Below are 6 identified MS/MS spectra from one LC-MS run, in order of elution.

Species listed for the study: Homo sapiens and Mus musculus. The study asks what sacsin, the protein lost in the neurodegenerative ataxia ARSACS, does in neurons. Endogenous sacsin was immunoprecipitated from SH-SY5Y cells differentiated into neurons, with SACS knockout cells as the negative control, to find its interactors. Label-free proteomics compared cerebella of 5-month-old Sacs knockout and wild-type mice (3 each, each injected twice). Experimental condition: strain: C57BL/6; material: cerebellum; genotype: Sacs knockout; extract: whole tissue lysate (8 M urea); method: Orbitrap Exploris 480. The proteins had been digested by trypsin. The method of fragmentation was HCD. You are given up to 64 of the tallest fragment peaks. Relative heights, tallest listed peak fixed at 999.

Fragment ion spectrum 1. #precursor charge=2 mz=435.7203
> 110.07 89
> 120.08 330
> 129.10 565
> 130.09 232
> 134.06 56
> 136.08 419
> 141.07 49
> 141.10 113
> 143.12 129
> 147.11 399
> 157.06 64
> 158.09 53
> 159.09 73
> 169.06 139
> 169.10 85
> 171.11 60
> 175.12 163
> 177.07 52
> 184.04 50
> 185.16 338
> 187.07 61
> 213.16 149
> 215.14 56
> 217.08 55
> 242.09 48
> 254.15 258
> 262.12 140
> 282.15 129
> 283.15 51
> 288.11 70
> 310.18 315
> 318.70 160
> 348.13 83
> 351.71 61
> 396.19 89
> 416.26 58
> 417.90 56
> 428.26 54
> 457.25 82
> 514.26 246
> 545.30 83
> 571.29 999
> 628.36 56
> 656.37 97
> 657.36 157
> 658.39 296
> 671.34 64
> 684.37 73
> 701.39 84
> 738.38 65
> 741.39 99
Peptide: EGIGGFYK
Assignment confidence: confident
Also possible: none
Mass error: -2.6 ppm; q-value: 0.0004; Protein: Solute carrier family 25 member 32 (Slc25a32, Q8BMG8); Location: 273-280; Species: Mus musculus
Annotated peaks: y1 (147.11), y2 (310.18), y3 (457.25), y4 (514.26), y5 (571.29), y6 (684.37), y7 (741.39), b2 (187.07), y1-H2O (129.10), y1-NH3 (130.09), b2-H2O (169.06), b3-H2O (282.15), b5-H2O (396.19), internal GI-CO (143.12), internal GI (171.11), internal GGF (262.12), imm(F) (120.08), imm(Y) (136.08)

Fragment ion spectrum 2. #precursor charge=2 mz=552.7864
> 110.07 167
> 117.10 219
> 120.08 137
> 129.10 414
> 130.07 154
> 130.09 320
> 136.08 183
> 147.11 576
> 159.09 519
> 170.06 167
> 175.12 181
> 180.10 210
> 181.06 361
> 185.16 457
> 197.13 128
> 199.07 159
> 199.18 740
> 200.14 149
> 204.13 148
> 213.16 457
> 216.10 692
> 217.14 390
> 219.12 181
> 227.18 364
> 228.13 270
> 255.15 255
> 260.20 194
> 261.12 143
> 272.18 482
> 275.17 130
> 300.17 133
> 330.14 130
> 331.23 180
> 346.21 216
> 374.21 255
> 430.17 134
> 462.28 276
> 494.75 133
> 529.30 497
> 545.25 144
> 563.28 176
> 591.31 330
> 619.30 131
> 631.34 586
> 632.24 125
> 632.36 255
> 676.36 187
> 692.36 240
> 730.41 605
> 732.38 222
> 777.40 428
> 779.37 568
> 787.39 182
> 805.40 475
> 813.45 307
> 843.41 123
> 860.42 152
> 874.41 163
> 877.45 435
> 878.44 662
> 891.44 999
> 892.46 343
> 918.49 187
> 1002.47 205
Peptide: WLELSGANSK
Assignment confidence: confident
Also possible: none
Mass error: -2.6 ppm; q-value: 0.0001; Protein: Plexin-A4 (Plxna4, Q80UG2); Location: 844-853; Species: Mus musculus
Annotated peaks: y1 (147.11), y6 (563.28), y7 (676.36), y8 (805.40), y9 (918.49), b2 (300.17), y1-H2O (129.10), y1-NH3 (130.09), y8-H2O (787.39), a2 (272.18), imm(W) (159.09)
Likely co-fragmented peptide: SQNWEMAIK (2+), giving b2 (216.10), y2 (260.20), b3 (330.14), y3 (331.23), y4 (462.28), y5 (591.31), y6 (777.40), y7 (891.44)

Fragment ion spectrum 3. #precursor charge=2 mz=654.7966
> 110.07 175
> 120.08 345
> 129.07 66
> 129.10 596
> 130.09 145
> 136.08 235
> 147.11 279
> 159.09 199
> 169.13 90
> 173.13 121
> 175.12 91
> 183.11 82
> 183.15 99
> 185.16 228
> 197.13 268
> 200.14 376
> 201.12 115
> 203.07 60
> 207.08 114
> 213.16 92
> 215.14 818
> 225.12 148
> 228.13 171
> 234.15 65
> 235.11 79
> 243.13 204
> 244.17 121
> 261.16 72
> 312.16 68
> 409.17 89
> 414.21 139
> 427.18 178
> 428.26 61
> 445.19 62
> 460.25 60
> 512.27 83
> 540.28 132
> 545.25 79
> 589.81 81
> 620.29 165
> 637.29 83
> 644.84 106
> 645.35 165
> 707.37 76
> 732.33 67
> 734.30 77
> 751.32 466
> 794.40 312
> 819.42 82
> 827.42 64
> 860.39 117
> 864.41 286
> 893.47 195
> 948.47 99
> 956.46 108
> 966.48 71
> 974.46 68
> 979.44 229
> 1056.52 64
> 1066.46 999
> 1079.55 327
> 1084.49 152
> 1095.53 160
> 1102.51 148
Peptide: ELSDIMREQMG
Assignment confidence: confident
Also possible: none
Mass error: -4.8 ppm; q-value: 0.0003; Protein: Dedicator of cytokinesis protein 9 (Dock9, Q8BIK4); Location: 2045-2055; Species: Mus musculus
Annotated peaks: y2 (207.08), y5 (620.29), y6 (751.32), y7 (864.41), y8 (979.44), y9 (1066.46), b2 (243.13), b4 (445.19), b8 (974.46), b9 (1102.51), y6-NH3 (734.30), b2-H2O (225.12), b3-H2O (312.16), b4-H2O (427.18), b7-H2O (827.42), b7-H2O++ (414.21), b8-H2O (956.46), b9-H2O (1084.49), a2 (215.14), internal LS-CO (173.13), internal LS-H2O (183.11), internal LS (201.12), internal SD (203.07), internal MREQ (545.25)

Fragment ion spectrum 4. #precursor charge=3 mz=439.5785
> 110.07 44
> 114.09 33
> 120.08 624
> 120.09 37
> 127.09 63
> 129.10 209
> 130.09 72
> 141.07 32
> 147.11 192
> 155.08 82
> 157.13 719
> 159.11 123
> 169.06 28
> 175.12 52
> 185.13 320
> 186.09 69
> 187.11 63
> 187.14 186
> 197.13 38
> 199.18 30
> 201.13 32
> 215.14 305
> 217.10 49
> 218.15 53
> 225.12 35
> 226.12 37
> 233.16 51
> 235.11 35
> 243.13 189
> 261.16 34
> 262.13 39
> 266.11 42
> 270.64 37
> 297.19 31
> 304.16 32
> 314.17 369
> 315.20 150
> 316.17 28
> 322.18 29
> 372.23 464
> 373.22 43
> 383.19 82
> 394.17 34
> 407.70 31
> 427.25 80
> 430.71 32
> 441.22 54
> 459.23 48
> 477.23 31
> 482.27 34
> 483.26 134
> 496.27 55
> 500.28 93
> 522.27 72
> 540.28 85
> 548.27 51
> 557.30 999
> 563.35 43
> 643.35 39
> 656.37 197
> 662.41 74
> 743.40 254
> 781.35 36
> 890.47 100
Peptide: AIELFSVGQGPAK
Assignment confidence: confident
Also possible: none
Mass error: +0.1 ppm; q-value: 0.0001
Annotated peaks: y1 (147.11), y2 (218.15), y3 (315.20), y4 (372.23), y5 (500.28), y6 (557.30), y7 (656.37), y8 (743.40), y9 (890.47), b2 (185.13), b3 (314.17), b4 (427.25), y1-H2O (129.10), y1-NH3 (130.09), y2-NH3 (201.13), y3-H2O (297.19), y5-NH3 (483.26), y6-NH3 (540.28), y6-NH3++ (270.64), b6-H2O (643.35), a2 (157.13), internal GP-CO (127.09), internal GP (155.08), internal SV-CO (159.11), internal GQ (186.09), internal SV (187.11), internal IE-CO (215.14), internal FS-H2O (217.10), internal IE-H2O (225.12), internal GPA (226.12), internal LF-CO (233.16), internal FS (235.11), internal IE (243.13), internal LF (261.16), imm(F) (120.08)

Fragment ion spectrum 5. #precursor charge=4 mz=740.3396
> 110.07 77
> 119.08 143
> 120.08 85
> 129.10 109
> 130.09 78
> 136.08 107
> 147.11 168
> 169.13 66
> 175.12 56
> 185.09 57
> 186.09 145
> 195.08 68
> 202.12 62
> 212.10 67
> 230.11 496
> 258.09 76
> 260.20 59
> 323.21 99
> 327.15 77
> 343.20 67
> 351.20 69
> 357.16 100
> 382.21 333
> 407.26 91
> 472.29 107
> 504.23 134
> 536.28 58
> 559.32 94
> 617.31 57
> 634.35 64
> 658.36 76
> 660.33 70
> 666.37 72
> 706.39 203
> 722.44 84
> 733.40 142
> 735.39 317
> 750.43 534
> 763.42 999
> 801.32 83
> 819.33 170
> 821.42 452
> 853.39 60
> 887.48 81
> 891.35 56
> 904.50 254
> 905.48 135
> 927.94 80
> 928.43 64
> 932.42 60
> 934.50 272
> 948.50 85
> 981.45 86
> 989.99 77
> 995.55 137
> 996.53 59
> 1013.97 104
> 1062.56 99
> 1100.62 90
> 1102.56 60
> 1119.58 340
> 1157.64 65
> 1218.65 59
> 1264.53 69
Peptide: TQLGDC[+57.0215]SGIGDPTHYGYSTGQPC[+57.0215]VFIK
Assignment confidence: fairly confident
Also possible: none
Mass error: -1.0 ppm; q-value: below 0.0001; Protein: Sodium/potassium-transporting ATPase subunit beta-2 (Atp1b2, P14231); Location: 155-181; Species: Mus musculus
Annotated peaks: y1 (147.11), y2 (260.20), y3 (407.26), y5 (666.37), y6 (763.42), y6++ (382.21), y8 (948.50), y16++ (927.94), y18++ (1013.97), b2 (230.11), b3 (343.20), b8 (819.33), b9 (932.42), y1-H2O (129.10), y1-NH3 (130.09), b2-H2O (212.10), b8-H2O (801.32), a2 (202.12), internal PC[+57.0215]V (357.16), internal PC[+57.0215]VF (504.23), internal PC[+57.0215]VFI (617.31), imm(H) (110.07), imm(F) (120.08), imm(Y) (136.08)
Likely co-fragmented peptide: QTPRPAVPGPVGQLDFSPVTR (3+), giving y1 (175.12), y4 (472.29), y5 (559.32), y6 (706.39), b7 (750.43), y7 (821.42), b9 (904.50), y8 (934.50), y9 (1062.56), b11 (1100.62), y10 (1119.58), b12 (1157.64), y11 (1218.65)

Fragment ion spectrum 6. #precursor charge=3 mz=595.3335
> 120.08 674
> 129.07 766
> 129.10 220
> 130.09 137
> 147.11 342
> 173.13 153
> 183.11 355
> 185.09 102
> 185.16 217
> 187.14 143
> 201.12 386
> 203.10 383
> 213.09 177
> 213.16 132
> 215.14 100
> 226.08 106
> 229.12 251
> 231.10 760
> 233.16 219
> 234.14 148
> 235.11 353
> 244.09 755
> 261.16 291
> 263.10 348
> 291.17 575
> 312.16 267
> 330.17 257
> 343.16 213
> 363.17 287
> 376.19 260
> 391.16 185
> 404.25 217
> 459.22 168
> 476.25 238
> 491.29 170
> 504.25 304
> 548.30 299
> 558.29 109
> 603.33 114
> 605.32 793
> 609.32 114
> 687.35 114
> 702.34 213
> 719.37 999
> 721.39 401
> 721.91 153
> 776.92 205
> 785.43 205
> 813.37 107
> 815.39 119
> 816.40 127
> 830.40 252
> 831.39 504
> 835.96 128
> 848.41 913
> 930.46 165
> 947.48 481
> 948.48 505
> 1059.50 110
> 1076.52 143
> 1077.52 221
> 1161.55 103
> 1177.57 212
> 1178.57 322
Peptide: LTQGLQEALDRADLLK
Assignment confidence: fairly confident
Also possible: none
Mass error: -3.0 ppm; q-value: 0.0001
Annotated peaks: y1 (147.11), y3++ (187.14), y14++ (785.43), y15++ (835.96), b2 (215.14), y1-H2O (129.10), y1-NH3 (130.09), y14-NH3++ (776.92)
Likely co-fragmented peptide: GADFLVTEVENGGSLGSK (3+), giving b2 (129.07), y2 (234.14), b3 (244.09), y3 (291.17), b4 (391.16), y4 (404.25), b5 (504.25), y6 (548.30), y7 (605.32), y8 (719.37), y9 (848.41), y10 (947.48), y11 (1076.52), y12 (1177.57)